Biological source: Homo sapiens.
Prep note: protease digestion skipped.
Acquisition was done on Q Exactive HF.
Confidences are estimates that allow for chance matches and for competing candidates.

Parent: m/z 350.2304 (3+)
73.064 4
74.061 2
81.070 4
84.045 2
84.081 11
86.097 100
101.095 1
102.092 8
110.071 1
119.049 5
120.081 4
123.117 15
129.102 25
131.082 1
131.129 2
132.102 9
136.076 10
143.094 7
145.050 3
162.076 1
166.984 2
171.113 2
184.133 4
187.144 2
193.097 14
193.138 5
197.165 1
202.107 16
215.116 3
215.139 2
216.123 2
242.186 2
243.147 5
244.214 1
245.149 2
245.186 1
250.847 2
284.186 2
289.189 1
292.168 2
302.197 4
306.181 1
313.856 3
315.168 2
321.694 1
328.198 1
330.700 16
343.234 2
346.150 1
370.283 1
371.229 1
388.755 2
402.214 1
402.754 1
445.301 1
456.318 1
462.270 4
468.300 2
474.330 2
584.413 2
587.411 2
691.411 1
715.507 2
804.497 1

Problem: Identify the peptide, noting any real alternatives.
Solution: IGYKIKTLI
Certainty: firm, 99%
Could also be: nothing close

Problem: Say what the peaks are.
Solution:
74.061 Imm-T
84.081 Imm-K-NH3
86.097 Imm-L/I
132.102 y1
136.076 Imm-Y
171.113 b2
187.144 int. TL-CO
215.139 int. TL
242.186 int. KI
245.186 y2
292.168 int. YK
306.181 a3
343.234 int. IKT
370.283 int. KIK
402.754 b7^2
456.318 y4-H2O
462.270 b4
468.300 y8^2
474.330 y4
587.411 y5
715.507 y6
804.497 b7

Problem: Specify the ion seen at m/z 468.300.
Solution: It is y8^2 at m/z 468.300: the last 8 residues (GYKIKTLI), charge 2+.